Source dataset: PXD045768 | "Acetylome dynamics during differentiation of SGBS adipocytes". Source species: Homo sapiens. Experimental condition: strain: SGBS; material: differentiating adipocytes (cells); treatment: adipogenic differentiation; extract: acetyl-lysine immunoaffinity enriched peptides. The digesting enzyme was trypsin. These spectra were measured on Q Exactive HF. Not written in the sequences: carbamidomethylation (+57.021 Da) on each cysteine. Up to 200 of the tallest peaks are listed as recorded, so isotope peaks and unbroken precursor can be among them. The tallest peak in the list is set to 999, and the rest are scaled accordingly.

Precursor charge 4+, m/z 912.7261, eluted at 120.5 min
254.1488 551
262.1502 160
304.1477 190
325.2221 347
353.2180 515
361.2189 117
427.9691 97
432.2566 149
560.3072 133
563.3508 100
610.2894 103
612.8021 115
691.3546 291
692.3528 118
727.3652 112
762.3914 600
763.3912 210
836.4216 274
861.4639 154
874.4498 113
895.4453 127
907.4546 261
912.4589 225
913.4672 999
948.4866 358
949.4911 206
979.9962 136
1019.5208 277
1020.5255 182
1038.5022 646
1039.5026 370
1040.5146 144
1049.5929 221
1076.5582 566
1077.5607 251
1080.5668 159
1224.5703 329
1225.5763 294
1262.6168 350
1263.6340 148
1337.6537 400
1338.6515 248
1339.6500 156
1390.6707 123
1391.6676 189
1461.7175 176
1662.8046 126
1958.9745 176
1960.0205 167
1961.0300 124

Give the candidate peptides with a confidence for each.
ALEQGHTVAMWIPGVVPLSSLAQWGASVAMQAVSR
Probability: 99%
Next best: -

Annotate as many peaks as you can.
254.1488 int PGV; 262.1502 y2; 353.2180 int PGVV; 361.2189 y3; 432.2566 y4; 560.3072 y5; 563.3508 int PGVVPL; 612.8021 b11^2; 691.3546 y6; 692.3528 y6 13C; 762.3914 y7; 763.3912 y7 13C; 836.4216 b8; 861.4639 y8; 907.4546 b9; 948.4866 y9; 949.4911 y9 13C; 979.9962 y19^2; 1019.5208 y10; 1020.5255 y10 13C; 1038.5022 b10; 1039.5026 b10 13C; 1040.5146 b10 13C2; 1076.5582 y11; 1077.5607 y11 13C; 1224.5703 b11; 1225.5763 b11 13C; 1262.6168 y12; 1337.6537 b12; 1338.6515 b12 13C; 1339.6500 b12 13C2; 1390.6707 y13; 1391.6676 y13 13C; 1461.7175 y14; 1958.9745 y19

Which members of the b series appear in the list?
b8, b9, b10, b11 and b12.